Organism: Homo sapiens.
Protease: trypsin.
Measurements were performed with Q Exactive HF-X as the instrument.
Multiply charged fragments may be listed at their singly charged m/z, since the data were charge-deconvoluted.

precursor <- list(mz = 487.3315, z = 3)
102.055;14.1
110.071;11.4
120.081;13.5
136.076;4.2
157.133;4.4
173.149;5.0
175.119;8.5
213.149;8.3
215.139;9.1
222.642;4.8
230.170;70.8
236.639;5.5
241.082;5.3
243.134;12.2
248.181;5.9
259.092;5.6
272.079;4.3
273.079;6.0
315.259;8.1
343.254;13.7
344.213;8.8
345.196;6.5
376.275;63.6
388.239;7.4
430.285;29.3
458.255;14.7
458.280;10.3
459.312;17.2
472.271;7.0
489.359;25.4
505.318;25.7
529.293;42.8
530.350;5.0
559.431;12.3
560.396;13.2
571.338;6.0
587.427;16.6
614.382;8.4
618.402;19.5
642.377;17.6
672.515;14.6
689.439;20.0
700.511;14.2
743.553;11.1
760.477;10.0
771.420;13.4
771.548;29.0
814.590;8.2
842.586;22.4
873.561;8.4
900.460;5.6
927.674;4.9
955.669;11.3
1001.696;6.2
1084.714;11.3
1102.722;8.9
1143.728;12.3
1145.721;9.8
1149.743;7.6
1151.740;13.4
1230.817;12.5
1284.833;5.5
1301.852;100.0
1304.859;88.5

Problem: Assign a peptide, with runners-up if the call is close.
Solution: (tmt)-K(tmt)LAALEK(tmt) (98%)

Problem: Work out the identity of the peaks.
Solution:
102.055 → immonium E
230.170 → cleaved tag
376.275 → y1
505.318 → y2
559.431 → a1
587.427 → b1
618.402 → y3
672.515 → a2
689.439 → y4
700.511 → b2
743.553 → a3
760.477 → y5
771.548 → b3
814.590 → a4
842.586 → b4
873.561 → y6
927.674 → a5
955.669 → b5
1084.714 → b6